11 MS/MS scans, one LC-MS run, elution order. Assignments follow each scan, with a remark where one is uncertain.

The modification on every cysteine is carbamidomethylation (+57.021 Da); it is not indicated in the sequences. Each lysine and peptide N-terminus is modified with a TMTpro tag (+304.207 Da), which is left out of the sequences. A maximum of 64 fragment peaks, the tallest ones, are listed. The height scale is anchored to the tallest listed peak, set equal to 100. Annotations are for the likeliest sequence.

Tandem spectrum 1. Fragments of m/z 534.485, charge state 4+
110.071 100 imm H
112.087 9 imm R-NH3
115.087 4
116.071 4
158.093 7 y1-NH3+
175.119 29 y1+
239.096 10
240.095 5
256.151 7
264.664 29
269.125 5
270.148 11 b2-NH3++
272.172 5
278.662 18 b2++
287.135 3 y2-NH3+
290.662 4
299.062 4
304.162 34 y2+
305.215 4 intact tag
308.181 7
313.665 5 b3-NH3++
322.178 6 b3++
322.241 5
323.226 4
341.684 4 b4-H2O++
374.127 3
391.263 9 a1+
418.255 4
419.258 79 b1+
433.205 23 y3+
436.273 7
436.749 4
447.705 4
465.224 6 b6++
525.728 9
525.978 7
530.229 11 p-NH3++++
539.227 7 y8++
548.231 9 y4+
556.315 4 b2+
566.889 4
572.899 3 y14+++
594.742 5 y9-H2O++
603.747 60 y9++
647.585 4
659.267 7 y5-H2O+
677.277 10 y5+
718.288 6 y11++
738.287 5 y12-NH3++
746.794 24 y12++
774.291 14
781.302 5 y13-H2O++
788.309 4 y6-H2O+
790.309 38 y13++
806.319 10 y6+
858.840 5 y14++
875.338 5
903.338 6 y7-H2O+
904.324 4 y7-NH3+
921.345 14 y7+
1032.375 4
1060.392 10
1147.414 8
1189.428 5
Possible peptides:
#1 NHSGNDERDEEDEER	0.99
Precursor neutral mass: 2133.911 Da | Order not fixed by the main ion series: N5-D6

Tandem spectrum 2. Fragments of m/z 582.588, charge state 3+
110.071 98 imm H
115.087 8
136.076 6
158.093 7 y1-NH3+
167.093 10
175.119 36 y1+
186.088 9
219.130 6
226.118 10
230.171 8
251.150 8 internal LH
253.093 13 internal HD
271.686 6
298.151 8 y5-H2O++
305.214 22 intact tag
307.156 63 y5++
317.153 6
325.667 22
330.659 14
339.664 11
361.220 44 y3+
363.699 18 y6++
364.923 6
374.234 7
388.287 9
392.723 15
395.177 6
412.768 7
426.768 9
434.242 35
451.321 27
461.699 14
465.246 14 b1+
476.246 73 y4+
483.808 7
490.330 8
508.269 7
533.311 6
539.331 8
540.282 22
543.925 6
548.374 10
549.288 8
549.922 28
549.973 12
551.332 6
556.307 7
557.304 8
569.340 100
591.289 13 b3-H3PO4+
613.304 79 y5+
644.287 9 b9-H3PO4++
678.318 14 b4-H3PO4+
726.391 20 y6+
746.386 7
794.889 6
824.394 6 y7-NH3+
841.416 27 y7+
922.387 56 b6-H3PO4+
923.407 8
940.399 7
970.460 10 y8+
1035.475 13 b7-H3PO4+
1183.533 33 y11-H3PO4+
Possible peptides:
#1 CGS[Phospho]SEDLHDSVR	0.70
#2 CGSS[Phospho]EDLHDSVR	0.25
Precursor neutral mass: 1744.742 Da

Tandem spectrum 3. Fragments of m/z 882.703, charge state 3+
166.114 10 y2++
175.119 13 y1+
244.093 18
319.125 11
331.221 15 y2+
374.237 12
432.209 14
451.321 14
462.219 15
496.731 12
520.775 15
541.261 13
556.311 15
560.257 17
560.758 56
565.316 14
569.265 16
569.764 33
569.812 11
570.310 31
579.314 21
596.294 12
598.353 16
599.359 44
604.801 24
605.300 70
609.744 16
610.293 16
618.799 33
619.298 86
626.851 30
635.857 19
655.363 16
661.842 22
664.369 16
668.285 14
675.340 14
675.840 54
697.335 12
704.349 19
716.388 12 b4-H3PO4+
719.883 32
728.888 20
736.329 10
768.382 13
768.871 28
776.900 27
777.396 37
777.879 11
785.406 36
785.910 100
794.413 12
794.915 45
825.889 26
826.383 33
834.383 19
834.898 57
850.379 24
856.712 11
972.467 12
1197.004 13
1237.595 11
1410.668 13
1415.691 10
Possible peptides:
#1 ENS[Phospho]VCSDTSESSAAEFDDRR	0.50
#2 ENSVCS[Phospho]DTSESSAAEFDDRR	0.05
Precursor neutral mass: 2645.087 Da

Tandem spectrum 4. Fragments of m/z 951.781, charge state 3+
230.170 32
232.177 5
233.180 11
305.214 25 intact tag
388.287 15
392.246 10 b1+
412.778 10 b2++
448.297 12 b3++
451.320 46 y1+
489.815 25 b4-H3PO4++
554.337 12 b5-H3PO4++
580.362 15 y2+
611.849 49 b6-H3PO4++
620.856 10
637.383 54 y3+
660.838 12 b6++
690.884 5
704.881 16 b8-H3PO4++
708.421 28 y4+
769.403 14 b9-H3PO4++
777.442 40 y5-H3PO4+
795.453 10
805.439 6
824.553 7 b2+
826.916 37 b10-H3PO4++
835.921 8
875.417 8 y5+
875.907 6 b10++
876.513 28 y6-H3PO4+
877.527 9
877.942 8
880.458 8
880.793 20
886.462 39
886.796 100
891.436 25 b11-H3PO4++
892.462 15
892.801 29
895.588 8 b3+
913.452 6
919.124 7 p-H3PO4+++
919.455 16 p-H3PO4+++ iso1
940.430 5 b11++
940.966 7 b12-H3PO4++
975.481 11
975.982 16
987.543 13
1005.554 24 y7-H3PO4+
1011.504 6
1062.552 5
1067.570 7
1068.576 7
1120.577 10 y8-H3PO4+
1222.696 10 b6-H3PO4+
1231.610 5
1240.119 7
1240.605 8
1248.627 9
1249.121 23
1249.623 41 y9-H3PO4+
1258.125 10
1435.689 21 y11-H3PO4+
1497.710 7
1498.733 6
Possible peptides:
#1 SKAT[Phospho]EDGEEDEVS[Phospho]AGEK	0.99
Precursor neutral mass: 2852.321 Da | Order not fixed by the main ion series: T4-D6, G7-D10

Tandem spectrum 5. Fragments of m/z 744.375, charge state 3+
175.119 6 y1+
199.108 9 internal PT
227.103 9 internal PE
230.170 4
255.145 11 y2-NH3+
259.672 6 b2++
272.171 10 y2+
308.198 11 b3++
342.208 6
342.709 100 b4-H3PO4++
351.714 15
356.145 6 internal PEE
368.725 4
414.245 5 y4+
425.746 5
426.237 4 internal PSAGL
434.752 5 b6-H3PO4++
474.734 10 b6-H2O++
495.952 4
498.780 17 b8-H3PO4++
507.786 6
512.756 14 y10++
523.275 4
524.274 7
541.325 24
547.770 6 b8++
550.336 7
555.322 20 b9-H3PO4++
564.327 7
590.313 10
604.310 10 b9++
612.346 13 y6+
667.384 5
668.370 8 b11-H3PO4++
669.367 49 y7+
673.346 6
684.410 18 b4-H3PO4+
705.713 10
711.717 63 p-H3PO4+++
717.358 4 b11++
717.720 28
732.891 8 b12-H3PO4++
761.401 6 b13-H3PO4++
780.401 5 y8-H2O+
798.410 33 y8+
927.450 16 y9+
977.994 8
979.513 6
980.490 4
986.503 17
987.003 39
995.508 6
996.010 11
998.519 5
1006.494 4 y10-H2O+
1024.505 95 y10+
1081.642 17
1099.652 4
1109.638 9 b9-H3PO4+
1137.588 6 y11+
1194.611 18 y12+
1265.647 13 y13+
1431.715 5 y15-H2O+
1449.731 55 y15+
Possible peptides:
#1 RGPS[Phospho]PSAGLPEEGPTAAPR	0.98
Precursor neutral mass: 2230.103 Da | Order not fixed by the main ion series: R1-G2, P5-S6, P14-T15

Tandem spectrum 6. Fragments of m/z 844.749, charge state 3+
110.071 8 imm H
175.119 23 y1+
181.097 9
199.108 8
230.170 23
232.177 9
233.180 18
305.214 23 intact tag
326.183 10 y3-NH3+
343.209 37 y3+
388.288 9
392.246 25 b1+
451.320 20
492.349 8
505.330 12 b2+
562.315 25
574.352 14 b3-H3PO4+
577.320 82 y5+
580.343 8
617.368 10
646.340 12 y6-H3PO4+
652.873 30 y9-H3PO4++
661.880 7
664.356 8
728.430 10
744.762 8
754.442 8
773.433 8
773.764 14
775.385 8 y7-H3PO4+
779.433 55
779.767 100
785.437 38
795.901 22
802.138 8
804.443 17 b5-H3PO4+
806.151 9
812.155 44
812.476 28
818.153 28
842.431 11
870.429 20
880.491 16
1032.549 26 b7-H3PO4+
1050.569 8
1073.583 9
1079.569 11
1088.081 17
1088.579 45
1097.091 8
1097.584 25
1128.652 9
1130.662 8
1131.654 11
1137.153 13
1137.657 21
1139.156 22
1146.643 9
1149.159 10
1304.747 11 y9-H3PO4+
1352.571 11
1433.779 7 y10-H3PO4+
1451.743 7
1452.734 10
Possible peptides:
#1 SLS[Phospho]TEVEPKES[Phospho]PHPAR	0.75
#2 SLST[Phospho]EVEPKES[Phospho]PHPAR	0.25
Precursor neutral mass: 2531.225 Da

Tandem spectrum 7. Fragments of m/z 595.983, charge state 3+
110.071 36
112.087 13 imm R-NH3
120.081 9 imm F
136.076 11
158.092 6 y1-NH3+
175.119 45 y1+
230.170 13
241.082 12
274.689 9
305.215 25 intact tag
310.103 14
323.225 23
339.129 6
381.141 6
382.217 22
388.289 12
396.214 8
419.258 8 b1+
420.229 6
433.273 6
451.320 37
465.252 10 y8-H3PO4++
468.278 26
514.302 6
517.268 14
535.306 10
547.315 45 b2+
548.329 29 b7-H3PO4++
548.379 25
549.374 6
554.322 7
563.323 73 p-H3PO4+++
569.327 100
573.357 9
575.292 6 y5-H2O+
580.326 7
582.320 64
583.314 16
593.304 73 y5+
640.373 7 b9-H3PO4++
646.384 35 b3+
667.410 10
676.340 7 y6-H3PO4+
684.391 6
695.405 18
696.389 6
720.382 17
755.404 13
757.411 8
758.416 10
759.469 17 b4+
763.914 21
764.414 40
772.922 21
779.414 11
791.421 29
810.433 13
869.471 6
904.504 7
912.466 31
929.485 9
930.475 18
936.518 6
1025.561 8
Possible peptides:
#1 NQVIPRT[Phospho]PSSFR	0.99
Precursor neutral mass: 1784.927 Da | Order not fixed by the main ion series: P5-T7, P8-F11

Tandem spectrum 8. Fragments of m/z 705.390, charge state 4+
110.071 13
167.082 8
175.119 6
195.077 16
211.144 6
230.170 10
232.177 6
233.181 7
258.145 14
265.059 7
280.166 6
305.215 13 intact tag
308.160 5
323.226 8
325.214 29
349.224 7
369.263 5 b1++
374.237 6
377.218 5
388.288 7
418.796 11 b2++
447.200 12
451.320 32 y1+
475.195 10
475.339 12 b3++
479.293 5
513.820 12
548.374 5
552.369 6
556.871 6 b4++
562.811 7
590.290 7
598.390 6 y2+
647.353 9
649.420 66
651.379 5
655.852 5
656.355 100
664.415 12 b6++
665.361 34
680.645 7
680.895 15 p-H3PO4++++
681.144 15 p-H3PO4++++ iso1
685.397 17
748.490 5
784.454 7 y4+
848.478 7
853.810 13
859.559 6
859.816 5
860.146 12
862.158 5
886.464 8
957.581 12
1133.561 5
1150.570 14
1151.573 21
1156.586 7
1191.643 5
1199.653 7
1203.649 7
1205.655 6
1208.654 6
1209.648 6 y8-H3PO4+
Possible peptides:
#1 KVIYSQPSARS[Phospho]EGEFK	0.60
#2 KVIYSQPS[Phospho]ARSEGEFK	0.35
Precursor neutral mass: 2817.531 Da

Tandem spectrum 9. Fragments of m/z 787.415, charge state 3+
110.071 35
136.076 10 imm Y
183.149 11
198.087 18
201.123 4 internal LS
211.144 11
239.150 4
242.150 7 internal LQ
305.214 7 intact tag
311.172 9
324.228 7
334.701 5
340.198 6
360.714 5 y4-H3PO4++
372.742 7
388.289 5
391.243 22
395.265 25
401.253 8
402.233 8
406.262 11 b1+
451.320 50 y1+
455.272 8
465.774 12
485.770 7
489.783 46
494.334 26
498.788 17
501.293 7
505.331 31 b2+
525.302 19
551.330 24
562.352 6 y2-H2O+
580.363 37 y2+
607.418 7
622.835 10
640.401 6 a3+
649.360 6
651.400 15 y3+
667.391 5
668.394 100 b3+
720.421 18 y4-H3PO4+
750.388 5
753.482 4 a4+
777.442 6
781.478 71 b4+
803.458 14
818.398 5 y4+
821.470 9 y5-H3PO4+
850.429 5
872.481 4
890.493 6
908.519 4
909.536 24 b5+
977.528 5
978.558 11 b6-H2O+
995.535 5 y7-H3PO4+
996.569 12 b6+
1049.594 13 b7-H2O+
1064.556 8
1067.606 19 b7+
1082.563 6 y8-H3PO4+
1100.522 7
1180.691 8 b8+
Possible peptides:
#1 TVYLQSALSSSTS[Phospho]AEK	0.98
Precursor neutral mass: 2359.223 Da | Order not fixed by the main ion series: S9-T12

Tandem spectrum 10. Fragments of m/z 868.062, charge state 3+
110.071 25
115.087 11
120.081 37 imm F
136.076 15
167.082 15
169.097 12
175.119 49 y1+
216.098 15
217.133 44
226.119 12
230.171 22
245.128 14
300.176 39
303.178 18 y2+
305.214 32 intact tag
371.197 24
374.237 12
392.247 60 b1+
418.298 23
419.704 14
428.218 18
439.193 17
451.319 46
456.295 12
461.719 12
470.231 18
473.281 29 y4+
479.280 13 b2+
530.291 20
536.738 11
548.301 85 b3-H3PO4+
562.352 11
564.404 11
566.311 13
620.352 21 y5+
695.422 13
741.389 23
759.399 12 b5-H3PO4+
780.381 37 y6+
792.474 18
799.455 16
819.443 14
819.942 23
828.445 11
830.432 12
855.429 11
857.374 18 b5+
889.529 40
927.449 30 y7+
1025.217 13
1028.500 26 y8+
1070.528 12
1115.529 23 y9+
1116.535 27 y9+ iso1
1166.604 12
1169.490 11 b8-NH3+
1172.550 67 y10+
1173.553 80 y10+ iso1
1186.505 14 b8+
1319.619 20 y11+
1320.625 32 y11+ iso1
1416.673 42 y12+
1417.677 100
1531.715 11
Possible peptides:
#1 SSS[Phospho]PNNTNPFGSTFCFGLQR	0.98
Precursor neutral mass: 2601.164 Da | Order not fixed by the main ion series: S3-N5, N6-N8, G17-L18

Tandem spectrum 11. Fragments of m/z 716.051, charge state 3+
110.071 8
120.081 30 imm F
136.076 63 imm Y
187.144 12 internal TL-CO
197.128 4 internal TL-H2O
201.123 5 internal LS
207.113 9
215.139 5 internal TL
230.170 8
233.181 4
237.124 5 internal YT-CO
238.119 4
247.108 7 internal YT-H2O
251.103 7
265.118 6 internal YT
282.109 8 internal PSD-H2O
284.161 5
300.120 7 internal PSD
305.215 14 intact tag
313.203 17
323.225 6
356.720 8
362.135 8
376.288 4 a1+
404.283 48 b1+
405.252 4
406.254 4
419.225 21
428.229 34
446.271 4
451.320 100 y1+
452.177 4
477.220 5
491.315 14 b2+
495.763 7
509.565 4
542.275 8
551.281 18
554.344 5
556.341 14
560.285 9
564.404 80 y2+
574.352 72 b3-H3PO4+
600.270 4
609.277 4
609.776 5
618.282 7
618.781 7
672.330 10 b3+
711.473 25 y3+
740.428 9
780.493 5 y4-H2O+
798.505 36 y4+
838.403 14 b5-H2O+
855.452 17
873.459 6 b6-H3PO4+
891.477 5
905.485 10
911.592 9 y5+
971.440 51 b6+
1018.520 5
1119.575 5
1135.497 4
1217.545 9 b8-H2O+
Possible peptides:
#1 VST[Phospho]PSDYTLSFLK	0.98
Precursor neutral mass: 2145.131 Da | Order not fixed by the main ion series: P4-D6, Y7-T8

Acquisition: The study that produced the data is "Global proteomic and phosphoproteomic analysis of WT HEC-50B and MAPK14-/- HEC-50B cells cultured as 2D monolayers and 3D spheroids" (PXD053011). The specimen is from Homo sapiens. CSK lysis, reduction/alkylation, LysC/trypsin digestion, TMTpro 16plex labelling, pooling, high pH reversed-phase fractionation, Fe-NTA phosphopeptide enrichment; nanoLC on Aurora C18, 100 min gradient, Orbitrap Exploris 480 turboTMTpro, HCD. Recorded for this sample: strain: HEC-50B; material: cells; time: 12 days culture; extract: phosphopeptides (Fe-NTA enrichment); mixed conditions: wild type and MAPK14 knockout, 2D monolayer and 3D spheroid; fraction: 1. Enzyme: trypsin. For these measurements the instrument was Orbitrap Exploris 480 and fragmentation was done by HCD.